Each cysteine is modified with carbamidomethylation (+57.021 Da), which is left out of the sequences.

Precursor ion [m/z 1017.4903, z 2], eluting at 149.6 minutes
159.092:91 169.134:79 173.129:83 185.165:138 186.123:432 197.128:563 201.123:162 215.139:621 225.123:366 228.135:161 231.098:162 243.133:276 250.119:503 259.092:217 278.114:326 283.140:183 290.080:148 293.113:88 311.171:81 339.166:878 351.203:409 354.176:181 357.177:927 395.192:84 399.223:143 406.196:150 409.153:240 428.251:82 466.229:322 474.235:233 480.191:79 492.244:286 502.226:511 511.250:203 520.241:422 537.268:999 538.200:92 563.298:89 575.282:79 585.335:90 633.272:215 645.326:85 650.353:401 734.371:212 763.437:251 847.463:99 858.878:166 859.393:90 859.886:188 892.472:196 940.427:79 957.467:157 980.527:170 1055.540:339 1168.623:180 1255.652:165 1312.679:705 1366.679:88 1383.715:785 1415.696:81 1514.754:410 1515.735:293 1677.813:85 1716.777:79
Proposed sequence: EINYMAGSLYELIADGKF
Probability correct: 90%
Formula: C93H140N20O29S; Monoisotopic mass: 2032.9816 Da; Precursor mass error: -7.6 ppm; Intensity explained: 72%; Backbone bonds with an ion: 14 of 17; From protein: Fibrinogen C-terminal domain-containing protein (NEMVEDRAFT_v1g248548, A7T1U4); Location: 240-257; Species: Nematostella vectensis; Measured neutral mass: 2032.966 Da
Interpreted peaks: int(SL-CO) = 173.129, int(GK) = 186.123, int(SL) = 201.123, a2 = 215.139, b2-H2O = 225.123, int(IN) = 228.135, b2 = 243.133, int(NY-CO) = 250.119, int(NY) = 278.114, int(YE) = 293.113, b3-H2O = 339.166, y3 = 351.203, b3 = 357.177, int(LYE) = 406.196, int(NYM) = 409.153, y4 = 466.229, int(NYMA) = 480.191, a4 = 492.244, b4-H2O = 502.226, b4 = 520.241, y5 = 537.268, b5-H2O = 633.272, y6 = 650.353, y7 = 763.437, y8 = 892.472, y9 = 1055.540, y10 = 1168.623, y11 = 1255.652, y12 = 1312.679, y13-NH3 = 1366.679, y13 = 1383.715, y14 = 1514.754, y15 = 1677.813

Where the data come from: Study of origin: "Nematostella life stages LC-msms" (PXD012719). The sample was taken from Nematostella vectensis. Peptides were produced with trypsin as the protease. Fragmentation by HCD; spectra measured on Q Exactive.